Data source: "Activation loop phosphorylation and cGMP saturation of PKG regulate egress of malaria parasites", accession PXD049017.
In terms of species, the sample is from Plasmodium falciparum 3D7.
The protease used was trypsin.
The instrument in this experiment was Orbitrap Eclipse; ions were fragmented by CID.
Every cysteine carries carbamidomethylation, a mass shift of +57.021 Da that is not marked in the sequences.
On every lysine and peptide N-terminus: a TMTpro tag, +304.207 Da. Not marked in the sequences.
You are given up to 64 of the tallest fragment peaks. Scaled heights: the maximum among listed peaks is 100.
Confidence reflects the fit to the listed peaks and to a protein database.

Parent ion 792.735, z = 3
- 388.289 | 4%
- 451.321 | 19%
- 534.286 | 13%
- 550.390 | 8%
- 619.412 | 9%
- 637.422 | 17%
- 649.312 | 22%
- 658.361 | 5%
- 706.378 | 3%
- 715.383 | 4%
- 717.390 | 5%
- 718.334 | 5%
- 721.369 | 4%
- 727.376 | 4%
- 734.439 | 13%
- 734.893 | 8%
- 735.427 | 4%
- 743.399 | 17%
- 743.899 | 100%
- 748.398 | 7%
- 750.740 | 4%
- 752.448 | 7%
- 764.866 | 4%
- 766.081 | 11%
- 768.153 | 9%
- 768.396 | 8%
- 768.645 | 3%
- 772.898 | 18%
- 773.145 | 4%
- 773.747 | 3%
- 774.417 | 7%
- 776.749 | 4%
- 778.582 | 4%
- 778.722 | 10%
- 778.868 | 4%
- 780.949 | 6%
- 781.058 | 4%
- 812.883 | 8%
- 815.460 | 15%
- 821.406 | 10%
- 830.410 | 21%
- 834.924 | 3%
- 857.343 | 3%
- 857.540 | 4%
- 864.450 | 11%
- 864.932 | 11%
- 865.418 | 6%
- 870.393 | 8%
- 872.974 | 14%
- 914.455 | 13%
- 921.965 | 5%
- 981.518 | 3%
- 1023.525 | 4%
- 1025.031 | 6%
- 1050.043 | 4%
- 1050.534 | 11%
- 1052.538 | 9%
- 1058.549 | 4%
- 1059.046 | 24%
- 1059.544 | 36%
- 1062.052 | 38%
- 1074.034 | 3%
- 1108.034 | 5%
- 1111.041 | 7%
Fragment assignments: 649.312 b3+; 451.321 y1+; 637.422 y3+; 815.460 y9-H3PO4++; 872.974 y10-H3PO4++; 534.286 b2+; 734.439 y4-H2O+; 914.455 b11-H3PO4++; 864.450 y9++; 821.406 b9-H3PO4++; 619.412 y3-H2O+; 550.390 y2+; 812.883 b8++; 870.393 b9++; 752.448 y4+; 780.949 y8++; 718.334 b4-H3PO4+; 921.965 y10++; 735.427 y4-NH3+; 706.378 b7-H3PO4++; 981.518 y6+
Matches:
#1 NDDS[+79.9663]FKNDDSVK 0.98
Modifications: phosphorylation on S4; Formula: C80[13C]21H162N19[15N]6O37P; Monoisotopic mass: 2375.1828 Da; Intensity explained: 32%; Bonds covered: 8 of 11; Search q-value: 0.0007; Source protein: Probable cytosolic iron-sulfur protein assembly protein CIAO1 homolog (PF3D7_1209400, Q8I5V5); Protein positions: 192-203; Order taken from the database: N1-D2, F5-K6, N7-D8